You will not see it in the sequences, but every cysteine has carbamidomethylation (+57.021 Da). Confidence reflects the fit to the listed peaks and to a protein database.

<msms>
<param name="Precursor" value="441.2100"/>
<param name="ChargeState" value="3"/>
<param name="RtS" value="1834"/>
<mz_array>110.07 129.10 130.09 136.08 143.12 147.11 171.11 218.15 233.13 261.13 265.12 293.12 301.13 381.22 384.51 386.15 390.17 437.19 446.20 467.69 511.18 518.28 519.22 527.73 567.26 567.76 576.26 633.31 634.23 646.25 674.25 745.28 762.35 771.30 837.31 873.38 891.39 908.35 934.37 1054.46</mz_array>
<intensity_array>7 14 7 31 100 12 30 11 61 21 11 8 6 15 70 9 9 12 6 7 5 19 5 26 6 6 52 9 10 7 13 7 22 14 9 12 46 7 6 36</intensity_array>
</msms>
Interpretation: AVPYEEDHYAK (99%)
PTMs: none
Formula: C60H84N14O20
Calculated mass: 1320.5986 Da
Precursor error: +7.2 ppm
Backbone bonds with an ion: 9 of 10
Organism: Homo sapiens
Neutral mass: 1320.608 Da
Residues the ladder does not order: A1-V2
Peak labels: 110.07 (imm H) | 129.10 (y1-H2O) | 130.09 (y1-NH3) | 136.08 (imm Y) | 143.12 (a2) | 147.11 (y1) | 171.11 (b2) | 218.15 (y2) | 233.13 (int. PY-CO) | 261.13 (int. PY) | 265.12 (int. YE-CO) | 293.12 (int. YE) | 301.13 (int. HY) | 381.22 (y3) | 384.51 (y9^3+) | 390.17 (int. PYE) | 437.19 (y7-H2O^2+) | 446.20 (y7^2+) | 511.18 (int. EEDH) | 518.28 (y4) | 519.22 (y8-NH3^2+) | 527.73 (y8^2+) | 567.26 (y9-H2O^2+) | 567.76 (y9-H2O^2+ isotope) | 576.26 (y9^2+) | 633.31 (y5) | 762.35 (y6) | 771.30 (int. PYEEDH) | 873.38 (y7-H2O) | 891.39 (y7) | 1054.46 (y8)

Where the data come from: Sampled organism(s): Homo sapiens. How were the ions fragmented? By HCD.